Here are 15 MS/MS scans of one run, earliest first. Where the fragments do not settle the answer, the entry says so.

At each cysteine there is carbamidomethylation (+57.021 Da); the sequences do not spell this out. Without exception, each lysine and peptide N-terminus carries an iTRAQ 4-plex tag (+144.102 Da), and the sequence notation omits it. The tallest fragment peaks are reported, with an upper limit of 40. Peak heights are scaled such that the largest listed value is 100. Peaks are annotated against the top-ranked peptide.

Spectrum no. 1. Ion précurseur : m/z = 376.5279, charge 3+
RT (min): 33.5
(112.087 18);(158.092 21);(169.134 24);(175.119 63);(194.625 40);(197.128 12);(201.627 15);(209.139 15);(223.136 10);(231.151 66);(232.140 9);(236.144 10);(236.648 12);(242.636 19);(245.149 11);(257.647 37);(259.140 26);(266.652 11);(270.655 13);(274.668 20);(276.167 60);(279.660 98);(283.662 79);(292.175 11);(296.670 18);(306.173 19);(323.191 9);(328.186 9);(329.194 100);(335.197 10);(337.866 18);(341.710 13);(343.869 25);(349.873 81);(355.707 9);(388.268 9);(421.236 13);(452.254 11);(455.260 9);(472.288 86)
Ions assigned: y1 +R = 175.119, y2 +T = 276.167, y4 +PV = 472.288, y4++ = 236.648, b1 +S = 232.140, b2++ +R = 194.625, b3++ +T = 245.149, y1-NH3 = 158.092, y2-NH3 = 259.140, y4-NH3 = 455.260, b3-H2O++ = 236.144, b4-H3PO4++ = 279.660, b5-H3PO4++ = 328.186, parent-H3PO4+++ = 343.869, internal PV-CO = 169.134, internal PV = 197.128, Imm-R-NH3 = 112.087
Candidate: SRTS(+79.97)PVTR (prob. 0.85); alternatively SRT(+79.97)SPVTR (prob. 0.10)
These differ only in where the modification sits.
Calculated monoisotopic mass: 1126.5618 Da | Explained intensity: 47% | Bonds covered: 6 of 7

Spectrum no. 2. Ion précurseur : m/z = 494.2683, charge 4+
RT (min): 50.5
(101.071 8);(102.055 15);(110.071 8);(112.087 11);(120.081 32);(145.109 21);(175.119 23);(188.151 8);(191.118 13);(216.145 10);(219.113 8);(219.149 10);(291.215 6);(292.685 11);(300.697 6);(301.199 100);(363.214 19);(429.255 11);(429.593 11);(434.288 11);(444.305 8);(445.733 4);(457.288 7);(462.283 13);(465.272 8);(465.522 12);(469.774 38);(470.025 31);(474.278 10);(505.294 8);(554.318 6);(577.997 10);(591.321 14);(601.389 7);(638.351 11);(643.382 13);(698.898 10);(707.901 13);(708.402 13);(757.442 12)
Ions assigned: y1 +R = 175.119, y4 +PGK = 601.389, y4++ = 301.199, b1 +A = 216.145, b2 +F = 363.214, b3 +V = 462.283, b4 +E = 591.321, y4-NH3++ = 292.685, y9-H3PO4++ = 643.382, y10-H3PO4++ = 707.901, y11-H3PO4++ = 757.442, b9-H3PO4++ = 638.351, a1 = 188.151, a3 = 434.288, parent-H3PO4++++ = 469.774, Imm-Q = 101.071, Imm-E = 102.055, Imm-R-NH3 = 112.087, Imm-F = 120.081, cleaved tag = 145.109, parent-H3PO4++++ M+1 = 470.025, y10-H3PO4++ M+1 = 708.402
Candidate: AFVESQQKS(+79.97)PGKR (prob. 0.95)
Calculated monoisotopic mass: 1973.0461 Da | Explained intensity: 74% | Bonds covered: 6 of 12

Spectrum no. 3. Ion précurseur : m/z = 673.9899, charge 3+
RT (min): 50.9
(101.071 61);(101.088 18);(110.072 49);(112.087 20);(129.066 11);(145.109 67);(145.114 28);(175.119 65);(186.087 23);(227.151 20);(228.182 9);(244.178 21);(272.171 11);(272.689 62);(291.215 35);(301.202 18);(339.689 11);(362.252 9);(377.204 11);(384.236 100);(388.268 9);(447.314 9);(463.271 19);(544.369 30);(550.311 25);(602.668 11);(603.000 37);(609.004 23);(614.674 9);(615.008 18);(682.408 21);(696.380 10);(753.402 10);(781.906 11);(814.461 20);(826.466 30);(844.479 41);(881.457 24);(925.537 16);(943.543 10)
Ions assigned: y1 +R = 175.119, y2 +K = 447.314, y3 +P = 544.369, y3++ = 272.689, b1 +V = 244.178, y7-H3PO4 = 844.479, y8-H3PO4 = 943.543, b3-H3PO4 = 384.236, b6-H3PO4 = 696.380, b7-H3PO4 = 753.402, b8-H3PO4 = 881.457, Imm-Q = 101.071, Imm-R-NH3 = 112.087, cleaved tag = 145.109
Candidate: VAS(+79.97)PSQGQVGSSS(+79.97)PKR (prob. 0.75); alternatively VAS(+79.97)PSQGQVGS(+79.97)SSPKR (prob. 0.10); alternatively VAS(+79.97)PSQGQVGSS(+79.97)SPKR (prob. 0.10)
These differ only in where the modification sits.

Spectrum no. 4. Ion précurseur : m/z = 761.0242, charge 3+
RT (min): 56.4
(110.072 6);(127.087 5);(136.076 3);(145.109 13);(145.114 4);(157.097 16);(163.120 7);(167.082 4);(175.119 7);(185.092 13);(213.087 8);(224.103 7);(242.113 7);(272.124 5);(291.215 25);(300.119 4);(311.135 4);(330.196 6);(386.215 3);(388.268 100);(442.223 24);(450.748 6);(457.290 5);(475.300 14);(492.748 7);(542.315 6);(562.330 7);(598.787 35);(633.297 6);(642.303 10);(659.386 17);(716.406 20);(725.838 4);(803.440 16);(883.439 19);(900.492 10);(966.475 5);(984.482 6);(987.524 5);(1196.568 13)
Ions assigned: y1 +K = 291.215, y2 +P = 388.268, y3 +S = 475.300, y4 +S = 562.330, y5 +P = 659.386, y5++ = 330.196, y6 +G = 716.406, y7 +S = 803.440, y8 +P = 900.492, y8++ = 450.748, y9 +S = 987.524, y3-H2O = 457.290, b3-H3PO4 = 386.215, b4-H3PO4 = 542.315, b7-H3PO4 = 883.439, b7-H3PO4++ = 442.223, b8-H3PO4 = 984.482, b8-H3PO4++ = 492.748, b10-H3PO4 = 1196.568, b10-H3PO4++ = 598.787, b11-H3PO4++ = 642.303, internal SP-CO = 157.097, internal SP-H2O = 167.082, internal SP = 185.092, internal PD = 213.087, internal PSG-H2O = 224.103, internal PSG = 242.113, internal SPS = 272.124, internal PDS = 300.119, cleaved tag = 145.109
Candidate: T(+79.97)ASRPEDTPDSPSGPSSPK (prob. 0.55); alternatively TAS(+79.97)RPEDTPDSPSGPSSPK (prob. 0.45)
These differ only in where the modification sits.

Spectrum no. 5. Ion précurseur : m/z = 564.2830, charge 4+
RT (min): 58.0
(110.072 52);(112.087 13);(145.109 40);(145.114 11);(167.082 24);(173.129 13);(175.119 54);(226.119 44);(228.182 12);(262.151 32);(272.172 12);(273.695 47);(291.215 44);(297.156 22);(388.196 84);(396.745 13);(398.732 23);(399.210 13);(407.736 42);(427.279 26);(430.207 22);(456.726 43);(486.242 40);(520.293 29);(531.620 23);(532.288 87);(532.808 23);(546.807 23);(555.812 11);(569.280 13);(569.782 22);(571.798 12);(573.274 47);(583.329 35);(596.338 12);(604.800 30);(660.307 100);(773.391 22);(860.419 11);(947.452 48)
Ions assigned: y1 +R = 175.119, y2 +S = 262.151, y3 +H = 399.210, y4 +S = 486.242, y5 +S = 573.274, y6 +S = 660.307, y7 +L = 773.391, y8 +S = 860.419, y9 +S = 947.452, b6++ = 456.726, b8++ +PQ = 569.280, b9++ +A = 604.800, b3-H3PO4 = 388.196, b6-H3PO4++ = 407.736, b8-H3PO4++ = 520.293, b9-H3PO4++ = 555.812, internal PQ = 226.119, internal PQA = 297.156, internal PGK = 427.279, Imm-H = 110.072, Imm-R-NH3 = 112.087, cleaved tag = 145.109
Candidate: SSS(+79.97)PGKPQAVSSLSSSHSR (prob. 0.60); alternatively SS(+79.97)SPGKPQAVSSLSSSHSR (prob. 0.30); alternatively S(+79.97)SSPGKPQAVSSLSSSHSR (prob. 0.10)
These differ only in where the modification sits.

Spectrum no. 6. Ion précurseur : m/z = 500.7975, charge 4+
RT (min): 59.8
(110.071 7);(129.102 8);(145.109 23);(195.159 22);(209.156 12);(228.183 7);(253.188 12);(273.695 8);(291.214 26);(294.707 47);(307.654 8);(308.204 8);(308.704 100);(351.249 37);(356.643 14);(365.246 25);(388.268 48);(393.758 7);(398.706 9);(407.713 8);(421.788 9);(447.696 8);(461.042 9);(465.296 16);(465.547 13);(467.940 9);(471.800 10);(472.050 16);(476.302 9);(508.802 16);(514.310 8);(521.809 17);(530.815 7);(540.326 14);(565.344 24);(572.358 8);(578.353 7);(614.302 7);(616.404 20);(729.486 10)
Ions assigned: y1 +K = 291.214, y2 +P = 388.268, b1++ +K = 209.156, b3 +AQ = 616.404, b3++ = 308.704, b4 +I = 729.486, b4++ = 365.246, b5++ +I = 421.788, y7-H3PO4++ = 530.815, parent-H3PO4++++ = 476.302, cleaved tag = 145.109
Candidate: KAQIITEKTS(+79.97)PK (prob. 0.75); alternatively KAQIIT(+79.97)EKTSPK (prob. 0.10); alternatively KAQIITEKT(+79.97)SPK (prob. 0.10)
These differ only in where the modification sits.

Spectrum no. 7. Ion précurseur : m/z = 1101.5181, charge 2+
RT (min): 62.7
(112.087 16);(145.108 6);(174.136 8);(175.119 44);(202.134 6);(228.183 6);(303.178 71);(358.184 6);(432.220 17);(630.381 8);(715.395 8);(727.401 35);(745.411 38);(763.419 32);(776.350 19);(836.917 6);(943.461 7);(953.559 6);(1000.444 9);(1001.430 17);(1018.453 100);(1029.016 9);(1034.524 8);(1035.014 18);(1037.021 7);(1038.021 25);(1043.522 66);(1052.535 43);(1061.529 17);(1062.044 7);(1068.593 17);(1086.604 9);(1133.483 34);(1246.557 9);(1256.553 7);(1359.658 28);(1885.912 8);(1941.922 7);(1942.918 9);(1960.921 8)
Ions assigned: y1 +R = 175.119, y2 +Q = 303.178, y3 +E = 432.220, y6 +SQE = 776.350, y8 +NQ = 1018.453, y9 +D = 1133.483, y10 +L = 1246.557, y11 +L = 1359.658, b1 +G = 202.134, y8-H2O = 1000.444, y8-NH3 = 1001.430, b3-H3PO4 = 358.184, b4-H3PO4 = 630.381, b5-H3PO4 = 745.411, b8-H3PO4 = 1086.604, b13-H3PO4++ = 836.917, a1 = 174.136, parent-H3PO4++ = 1052.535, Imm-R-NH3 = 112.087, cleaved tag = 145.108
Candidate: GSS(+79.97)KDLLDNQSQEEQR (prob. 0.70); alternatively GS(+79.97)SKDLLDNQSQEEQR (prob. 0.30)
These differ only in where the modification sits.

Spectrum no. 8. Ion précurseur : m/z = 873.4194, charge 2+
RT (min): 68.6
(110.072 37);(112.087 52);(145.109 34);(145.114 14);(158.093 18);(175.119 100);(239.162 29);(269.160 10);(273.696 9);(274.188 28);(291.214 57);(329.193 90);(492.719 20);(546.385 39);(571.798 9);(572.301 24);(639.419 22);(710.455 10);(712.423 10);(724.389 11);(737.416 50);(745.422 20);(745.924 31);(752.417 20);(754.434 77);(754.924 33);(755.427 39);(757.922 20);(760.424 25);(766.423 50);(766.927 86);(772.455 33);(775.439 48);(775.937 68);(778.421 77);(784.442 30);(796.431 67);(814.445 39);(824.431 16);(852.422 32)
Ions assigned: y1 +R = 175.119, y3 +PG = 329.193, b5 = 852.422, y1-NH3 = 158.093, y8-H3PO4 = 796.431, b4-H3PO4 = 639.419, b5-H3PO4 = 754.434, parent-H3PO4++ = 824.431, Imm-R-NH3 = 112.087, cleaved tag = 145.109
Candidate: RRIS(+79.97)DPLTSS(+79.97)PGR (prob. 0.75); alternatively RRIS(+79.97)DPLTS(+79.97)SPGR (prob. 0.05); alternatively another sequence or form (prob. 0.20)
These differ only in where the modification sits.

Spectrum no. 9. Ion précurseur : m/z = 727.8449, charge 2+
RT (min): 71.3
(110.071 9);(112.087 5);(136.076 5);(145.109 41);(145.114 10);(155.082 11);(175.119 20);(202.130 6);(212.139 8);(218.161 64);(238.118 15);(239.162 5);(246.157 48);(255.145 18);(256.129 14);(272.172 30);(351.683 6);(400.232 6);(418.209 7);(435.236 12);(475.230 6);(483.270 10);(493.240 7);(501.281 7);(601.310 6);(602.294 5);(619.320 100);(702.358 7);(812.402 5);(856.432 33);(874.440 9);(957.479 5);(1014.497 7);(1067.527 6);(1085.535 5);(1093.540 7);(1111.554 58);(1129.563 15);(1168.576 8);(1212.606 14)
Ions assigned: y1 +R = 175.119, y2 +P = 272.172, y3 +Y = 435.236, y5 +PS = 619.320, b1 +T = 246.157, b3 +PG = 400.232, b4 +T = 501.281, y2-NH3 = 255.145, y3-NH3 = 418.209, y5-H2O = 601.310, y5-NH3 = 602.294, y6-H3PO4 = 702.358, y6-H3PO4++ = 351.683, y8-H3PO4 = 856.432, y9-H3PO4 = 957.479, y10-H3PO4 = 1014.497, y11-H3PO4 = 1111.554, b4-H2O = 483.270, b10-H3PO4 = 1085.535, a1 = 218.161, internal PG = 155.082, internal PGT-H2O = 238.118, internal PGT = 256.129, Imm-R-NH3 = 112.087, Imm-Y = 136.076, cleaved tag = 145.109
Candidate: TPGTPGT(+79.97)PSYPR (prob. 0.98)
Calculated monoisotopic mass: 1453.6724 Da | Explained intensity: 83% | Bonds covered: 7 of 11

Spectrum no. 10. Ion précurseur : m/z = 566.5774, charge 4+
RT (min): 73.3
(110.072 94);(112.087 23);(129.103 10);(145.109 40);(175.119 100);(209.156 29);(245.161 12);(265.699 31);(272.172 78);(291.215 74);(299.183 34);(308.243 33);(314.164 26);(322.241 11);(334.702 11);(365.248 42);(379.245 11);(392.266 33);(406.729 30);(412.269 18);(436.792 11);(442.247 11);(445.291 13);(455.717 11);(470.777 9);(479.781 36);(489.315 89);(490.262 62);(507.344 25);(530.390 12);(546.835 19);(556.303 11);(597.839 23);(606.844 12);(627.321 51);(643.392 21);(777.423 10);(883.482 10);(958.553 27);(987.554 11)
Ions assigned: y1 +K = 291.215, y3 +GP = 445.291, y5 +PT = 643.392, y10++ = 606.844, b1++ +K = 209.156, b2 +L = 530.390, b2++ = 265.699, b3++ +I = 322.241, y10-H2O++ = 597.839, b5-H3PO4++ = 392.266, Imm-R-NH3 = 112.087, cleaved tag = 145.109
Candidate: KLIGT(+79.97)AVPQRTSPTGPK (prob. 0.75); alternatively KLIGTAVPQRTS(+79.97)PTGPK (prob. 0.20)
These differ only in where the modification sits.

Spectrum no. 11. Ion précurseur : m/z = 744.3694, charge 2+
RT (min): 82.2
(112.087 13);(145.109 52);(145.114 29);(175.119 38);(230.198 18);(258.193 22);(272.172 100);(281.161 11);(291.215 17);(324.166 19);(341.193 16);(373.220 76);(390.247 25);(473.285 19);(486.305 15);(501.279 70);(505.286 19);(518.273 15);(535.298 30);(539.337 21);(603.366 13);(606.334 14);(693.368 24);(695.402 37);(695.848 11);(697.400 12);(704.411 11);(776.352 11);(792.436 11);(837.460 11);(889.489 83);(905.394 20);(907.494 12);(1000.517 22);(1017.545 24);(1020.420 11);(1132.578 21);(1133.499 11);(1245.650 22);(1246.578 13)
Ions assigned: y1 +R = 175.119, y2 +P = 272.172, b1 +L = 258.193, b2 +D = 373.220, b3 +Q = 501.279, b5 +PV = 697.400, y3-H3PO4 = 341.193, y5-H3PO4 = 535.298, y6-H3PO4 = 606.334, y7-H3PO4 = 693.368, y8-H3PO4 = 792.436, y9-H3PO4 = 889.489, y10-H3PO4 = 1017.545, y11-H3PO4 = 1132.578, b7-H2O = 837.460, a1 = 230.198, a3 = 473.285, Imm-R-NH3 = 112.087, cleaved tag = 145.109
Candidate: LDQPVSAPPS(+79.97)PR (prob. 0.99)
Calculated monoisotopic mass: 1486.7303 Da | Explained intensity: 64% | Bonds covered: 6 of 11

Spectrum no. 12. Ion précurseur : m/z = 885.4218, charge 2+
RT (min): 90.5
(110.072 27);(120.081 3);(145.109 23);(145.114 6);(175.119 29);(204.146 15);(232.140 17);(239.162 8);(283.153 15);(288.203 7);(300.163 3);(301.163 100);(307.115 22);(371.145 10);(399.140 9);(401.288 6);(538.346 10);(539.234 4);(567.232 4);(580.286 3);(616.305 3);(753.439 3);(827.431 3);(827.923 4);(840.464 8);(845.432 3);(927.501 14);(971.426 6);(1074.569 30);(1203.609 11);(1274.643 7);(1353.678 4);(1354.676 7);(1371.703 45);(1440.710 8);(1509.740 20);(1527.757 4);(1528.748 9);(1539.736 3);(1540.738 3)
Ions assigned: y1 +R = 175.119, y2 +L = 288.203, y3 +L = 401.288, y4 +H = 538.346, y6 +SQ = 753.439, y7 +S = 840.464, y8 +S = 927.501, y9 +F = 1074.569, y10 +E = 1203.609, y11 +A = 1274.643, y12 +P = 1371.703, b1 +S = 232.140, b2 +S(+79.97) = 399.140, b4 +PA = 567.232, y12-NH3 = 1354.676, b2-H3PO4 = 301.163, a1 = 204.146, a2 = 371.145, a4 = 539.234, Imm-H = 110.072, Imm-F = 120.081, cleaved tag = 145.109
Candidate: SS(+79.97)PAEFSSSQHLLR (prob. 0.99)
Calculated monoisotopic mass: 1768.8267 Da | Explained intensity: 75% | Bonds covered: 12 of 13

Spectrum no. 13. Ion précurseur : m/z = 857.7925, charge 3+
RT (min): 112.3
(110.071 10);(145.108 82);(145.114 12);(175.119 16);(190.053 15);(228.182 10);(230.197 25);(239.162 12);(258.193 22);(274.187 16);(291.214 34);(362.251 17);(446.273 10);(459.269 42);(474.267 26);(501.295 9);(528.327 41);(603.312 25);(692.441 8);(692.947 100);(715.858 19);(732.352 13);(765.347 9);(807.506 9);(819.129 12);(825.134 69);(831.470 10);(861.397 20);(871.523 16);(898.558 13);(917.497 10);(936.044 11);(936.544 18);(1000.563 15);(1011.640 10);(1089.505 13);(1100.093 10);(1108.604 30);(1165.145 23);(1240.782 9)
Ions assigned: y1 +K = 291.214, y2 +A = 362.251, b1 +I = 258.193, b3 +SE = 474.267, b4 +E = 603.312, b5 +E = 732.352, b6 +E = 861.397, b8 +LD = 1089.505, y1-NH3 = 274.187, y4-H3PO4 = 528.327, y7-H3PO4 = 898.558, y8-H3PO4 = 1011.640, y10-H3PO4++ = 692.947, y13-H3PO4++ = 871.523, y14-H3PO4++ = 936.044, y15-H3PO4++ = 1000.563, y17-H3PO4++ = 1108.604, a1 = 230.197, a3 = 446.273, parent-H3PO4+++ = 825.134, cleaved tag = 145.108, y14-H3PO4++ M+1 = 936.544
Candidate: ISEEEELDTKLTRIPS(+79.97)AK (prob. 0.98)
Calculated monoisotopic mass: 2570.3570 Da | Explained intensity: 72% | Bonds covered: 8 of 17

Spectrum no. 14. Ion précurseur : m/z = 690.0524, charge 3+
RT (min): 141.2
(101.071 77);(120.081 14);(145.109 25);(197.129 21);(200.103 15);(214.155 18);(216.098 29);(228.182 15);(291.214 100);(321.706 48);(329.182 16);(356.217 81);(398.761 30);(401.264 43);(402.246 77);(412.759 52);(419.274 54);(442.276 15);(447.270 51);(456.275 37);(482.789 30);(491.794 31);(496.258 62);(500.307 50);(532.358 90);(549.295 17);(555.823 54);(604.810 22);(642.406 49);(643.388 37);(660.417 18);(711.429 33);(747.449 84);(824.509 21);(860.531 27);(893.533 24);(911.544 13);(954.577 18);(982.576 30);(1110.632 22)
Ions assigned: y1 +K = 291.214, y2 +Q = 419.274, y3 +L = 532.358, y4 +Q = 660.417, y5 +S = 747.449, y6 +L = 860.531, b4 = 642.406, b4++ = 321.706, b9++ = 604.810, y2-H2O = 401.264, y2-NH3 = 402.246, y4-NH3 = 643.388, b5-H3PO4 = 711.429, b5-H3PO4++ = 356.217, b6-H3PO4 = 824.509, b6-H3PO4++ = 412.759, b7-H3PO4 = 911.544, b7-H3PO4++ = 456.275, b7-H2O++ = 496.258, b8-H3PO4 = 982.576, b8-H3PO4++ = 491.794, b9-H3PO4 = 1110.632, b9-H3PO4++ = 555.823, internal AQ = 200.103, internal SQ = 216.098, internal QLS = 329.182, Imm-Q = 101.071, cleaved tag = 145.109
Candidate: IRIDS(+79.97)LSAQLSQLQK (prob. 0.99)
Calculated monoisotopic mass: 2067.1333 Da | Explained intensity: 80% | Bonds covered: 7 of 14

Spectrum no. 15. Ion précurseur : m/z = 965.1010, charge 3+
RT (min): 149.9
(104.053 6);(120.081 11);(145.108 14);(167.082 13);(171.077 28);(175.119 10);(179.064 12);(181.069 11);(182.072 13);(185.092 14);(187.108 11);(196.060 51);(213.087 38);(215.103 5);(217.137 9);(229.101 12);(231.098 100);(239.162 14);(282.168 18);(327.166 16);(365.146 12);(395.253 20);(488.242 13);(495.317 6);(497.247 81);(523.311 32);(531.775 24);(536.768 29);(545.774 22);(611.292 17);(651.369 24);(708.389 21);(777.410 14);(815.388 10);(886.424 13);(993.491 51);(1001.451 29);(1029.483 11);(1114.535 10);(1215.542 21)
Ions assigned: y2 +DP = 231.098, b1 +H = 282.168, b2 +L = 395.253, b3 +Q = 523.311, b4 +Q = 651.369, b5 +G = 708.389, y2-H2O = 213.087, b6-H2O = 777.410, b8-H3PO4 = 993.491, b8-H3PO4++ = 497.247, b9-H3PO4++ = 545.774, b10-H3PO4++ = 611.292, b16-NH3++ = 1001.451, a3 = 495.317, internal DV-CO = 187.108, internal DV = 215.103, internal PM = 229.101, Imm-M = 104.053, cleaved tag = 145.108
Candidate: HLQQGSES(+79.97)PMMIGELRSDLDDVDP (prob. 0.65); alternatively HLQQGS(+79.97)ESPMMIGELRSDLDDVDP (prob. 0.20)
These differ only in where the modification sits.

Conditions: The sample analysed here came from Mus musculus. Sample conditions: material: primary astrocytes; extract: singly phosphorylated peptides; fraction: 2. enzyme=trypsin. Instrument = Q Exactive.